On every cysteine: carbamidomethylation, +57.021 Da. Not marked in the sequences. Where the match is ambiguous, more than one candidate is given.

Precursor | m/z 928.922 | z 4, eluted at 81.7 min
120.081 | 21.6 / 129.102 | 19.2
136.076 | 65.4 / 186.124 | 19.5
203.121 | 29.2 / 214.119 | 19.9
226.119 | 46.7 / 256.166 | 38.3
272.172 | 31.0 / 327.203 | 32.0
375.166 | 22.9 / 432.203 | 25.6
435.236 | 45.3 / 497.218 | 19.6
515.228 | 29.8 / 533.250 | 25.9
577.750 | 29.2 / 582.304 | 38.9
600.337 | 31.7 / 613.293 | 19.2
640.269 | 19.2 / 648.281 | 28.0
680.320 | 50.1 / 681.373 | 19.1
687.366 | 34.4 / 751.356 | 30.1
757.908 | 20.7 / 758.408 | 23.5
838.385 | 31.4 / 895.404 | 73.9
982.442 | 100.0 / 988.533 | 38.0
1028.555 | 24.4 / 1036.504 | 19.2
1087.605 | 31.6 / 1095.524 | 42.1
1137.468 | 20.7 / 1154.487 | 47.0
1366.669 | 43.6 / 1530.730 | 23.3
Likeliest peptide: CPGSLPEGQNNPQVCPYNLYAEQLSGSAFTCPR selected as M+1
Assignment confidence: fairly confident, 90%
Next best: none in contention
Calculated mass: 3710.6552 Da; Backbone bonds with an ion: 11 of 32; Protein match: Homogentisate 1,2-dioxygenase (HGD, Q93099); Location: 21-53; Organism: Homo sapiens; Measured neutral mass: 3711.659 Da (M+1 peak); Order not shown by the fragments: C1-L5, P6-N11, P12-Q23, P32-R33
Assignments: {"272.172": "y2 +PR", "432.203": "y3 +C", "533.250": "y4 +T", "680.320": "y5 +F", "751.356": "y6 +A", "838.385": "y7 +S", "895.404": "y8 +G", "982.442": "y9 +S", "1095.524": "y10 +L", "515.228": "b5", "1154.487": "b11", "497.218": "b5-H2O", "1137.468": "b11-NH3", "226.119": "internal PQ", "375.166": "internal PYN", "640.269": "internal PEGQNN", "120.081": "imm F", "136.076": "imm Y"}

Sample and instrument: The sample is from Homo sapiens. Sample details: material: kidney tissue; method: LC-MS/MS, Q Exactive HF. Protease for the digest: trypsin. Fragmentation | HCD.